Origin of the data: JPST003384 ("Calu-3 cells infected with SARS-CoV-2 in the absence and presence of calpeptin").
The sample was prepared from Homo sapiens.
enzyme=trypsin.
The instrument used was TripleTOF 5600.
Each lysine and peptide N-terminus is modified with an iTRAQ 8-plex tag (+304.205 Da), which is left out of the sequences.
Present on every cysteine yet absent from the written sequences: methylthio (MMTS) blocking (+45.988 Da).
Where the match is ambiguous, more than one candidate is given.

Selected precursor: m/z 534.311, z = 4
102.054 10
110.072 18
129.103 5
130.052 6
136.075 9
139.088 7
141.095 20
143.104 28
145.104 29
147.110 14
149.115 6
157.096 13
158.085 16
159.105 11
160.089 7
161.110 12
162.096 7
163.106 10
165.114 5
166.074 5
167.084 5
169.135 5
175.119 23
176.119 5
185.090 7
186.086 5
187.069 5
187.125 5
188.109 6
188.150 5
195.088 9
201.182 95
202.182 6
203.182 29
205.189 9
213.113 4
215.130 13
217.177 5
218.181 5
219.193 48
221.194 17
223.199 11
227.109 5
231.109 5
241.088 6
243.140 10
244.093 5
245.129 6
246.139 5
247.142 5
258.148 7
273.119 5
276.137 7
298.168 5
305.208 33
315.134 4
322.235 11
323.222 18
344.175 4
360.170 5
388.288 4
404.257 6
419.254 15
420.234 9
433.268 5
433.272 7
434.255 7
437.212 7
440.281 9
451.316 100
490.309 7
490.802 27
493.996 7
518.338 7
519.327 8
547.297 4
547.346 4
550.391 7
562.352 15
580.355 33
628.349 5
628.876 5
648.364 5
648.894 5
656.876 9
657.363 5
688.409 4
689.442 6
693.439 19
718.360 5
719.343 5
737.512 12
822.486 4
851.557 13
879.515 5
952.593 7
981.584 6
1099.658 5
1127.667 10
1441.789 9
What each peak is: 451.316 y(1); 580.355 y(2); 693.439 y(3); 822.486 y(4); 879.515 y(5); 737.512 b(1); 851.557 b(2); 490.802 b(3)^2; 1127.667 b(4); 656.876 b(6)^2; 1441.789 b(7); 562.352 y(2)-18; 648.364 b(6)-17^2; 102.054 imm. E
Call: KNEFQGELEK (99%)
Formula: C74[13C]21H156N23[15N]3O28; Calculated mass: 2133.2198 Da; Intensity explained: 24%; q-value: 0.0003; Protein's organism: Homo sapiens; Precursor neutral mass: 2133.215 Da; Order taken from the database: none